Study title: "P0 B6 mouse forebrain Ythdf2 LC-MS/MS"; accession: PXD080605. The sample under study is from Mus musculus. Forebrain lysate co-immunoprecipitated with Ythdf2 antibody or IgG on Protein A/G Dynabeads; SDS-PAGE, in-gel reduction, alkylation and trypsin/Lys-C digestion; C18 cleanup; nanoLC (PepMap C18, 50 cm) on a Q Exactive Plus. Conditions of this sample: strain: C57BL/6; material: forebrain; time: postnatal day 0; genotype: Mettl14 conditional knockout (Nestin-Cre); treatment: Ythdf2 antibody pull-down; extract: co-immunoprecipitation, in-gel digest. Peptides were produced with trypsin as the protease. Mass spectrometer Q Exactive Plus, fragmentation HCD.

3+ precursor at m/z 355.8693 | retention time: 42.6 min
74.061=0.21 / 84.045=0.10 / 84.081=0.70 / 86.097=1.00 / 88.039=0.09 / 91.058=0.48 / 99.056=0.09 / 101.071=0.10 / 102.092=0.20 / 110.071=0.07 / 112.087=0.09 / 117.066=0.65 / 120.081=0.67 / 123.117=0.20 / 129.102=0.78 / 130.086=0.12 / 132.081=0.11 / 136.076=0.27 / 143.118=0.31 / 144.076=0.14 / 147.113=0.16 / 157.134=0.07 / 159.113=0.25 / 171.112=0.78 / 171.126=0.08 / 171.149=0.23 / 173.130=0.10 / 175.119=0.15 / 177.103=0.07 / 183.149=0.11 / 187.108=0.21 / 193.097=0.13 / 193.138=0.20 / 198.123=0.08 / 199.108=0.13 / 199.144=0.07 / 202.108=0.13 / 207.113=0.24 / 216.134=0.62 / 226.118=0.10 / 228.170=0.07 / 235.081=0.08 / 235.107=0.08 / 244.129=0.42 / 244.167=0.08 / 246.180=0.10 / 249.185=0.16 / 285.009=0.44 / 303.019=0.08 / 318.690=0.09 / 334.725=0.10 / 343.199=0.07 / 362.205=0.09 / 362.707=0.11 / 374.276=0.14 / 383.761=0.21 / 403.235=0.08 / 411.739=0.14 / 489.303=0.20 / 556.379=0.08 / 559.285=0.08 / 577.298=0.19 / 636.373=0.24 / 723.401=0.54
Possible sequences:
* [Carbamidomethyl]-SVVSFDKVK [likely]
Matched peaks: 74.061 (y1(2+)), 84.081 (Imm-K-17), 88.039 (Imm-D), 117.066 (a1), 120.081 (Imm-F), 129.102 (y1-18), 130.086 (y1-17), 147.113 (y1), 216.134 (a2), 226.118 (b2-18), 228.170 (y2-18), 244.129 (b2), 246.180 (y2), 318.690 (y5(2+)), 343.199 (b3), 362.205 (y6(2+)), 374.276 (y3), 411.739 (y7(2+)), 489.303 (y4), 559.285 (b5-18), 577.298 (b5), 636.373 (y5), 723.401 (y6)